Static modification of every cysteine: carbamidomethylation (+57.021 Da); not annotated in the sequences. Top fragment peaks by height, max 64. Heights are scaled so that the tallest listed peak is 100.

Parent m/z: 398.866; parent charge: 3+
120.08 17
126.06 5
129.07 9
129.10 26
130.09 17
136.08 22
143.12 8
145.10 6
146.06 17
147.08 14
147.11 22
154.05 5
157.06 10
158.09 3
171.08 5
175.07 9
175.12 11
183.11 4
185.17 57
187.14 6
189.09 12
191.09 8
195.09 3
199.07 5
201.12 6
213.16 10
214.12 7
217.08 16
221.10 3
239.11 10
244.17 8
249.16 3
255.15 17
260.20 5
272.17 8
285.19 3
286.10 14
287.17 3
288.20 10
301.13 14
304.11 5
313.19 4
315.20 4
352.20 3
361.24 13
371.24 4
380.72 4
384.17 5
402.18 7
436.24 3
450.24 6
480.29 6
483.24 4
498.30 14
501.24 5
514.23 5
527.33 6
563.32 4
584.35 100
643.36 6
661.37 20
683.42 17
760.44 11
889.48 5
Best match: MSSEVYHTLK
Match confidence: 99%
Modifications: none
Explained intensity: 32%
Bonds covered: 7 of 9
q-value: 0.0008
Observed mass: 1193.576 Da
Order not fixed by the main ion series: M1-S3
Peak assignments:
129.10,y1-H2O
130.09,y1-NH3
136.08,imm Y
147.11,y1
191.09,a2
260.20,y2
286.10,internal SSE-H2O
304.11,internal SSE
352.20,internal HTL
361.24,y3
380.72,y6^2+
384.17,internal YHT-H2O
402.18,internal YHT
436.24,y7-H2O^2+
480.29,y4-H2O
498.30,y4
501.24,internal VYHT
643.36,y5-H2O
661.37,y5
760.44,y6
889.48,y7

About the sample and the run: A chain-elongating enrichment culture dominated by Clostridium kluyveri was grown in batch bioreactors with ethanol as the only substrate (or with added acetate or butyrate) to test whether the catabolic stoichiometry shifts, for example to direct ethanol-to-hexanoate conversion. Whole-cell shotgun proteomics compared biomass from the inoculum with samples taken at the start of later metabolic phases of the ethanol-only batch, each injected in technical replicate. For digestion, trypsin was used. The fragmentation method was HCD, and the measurements were made on Q Exactive.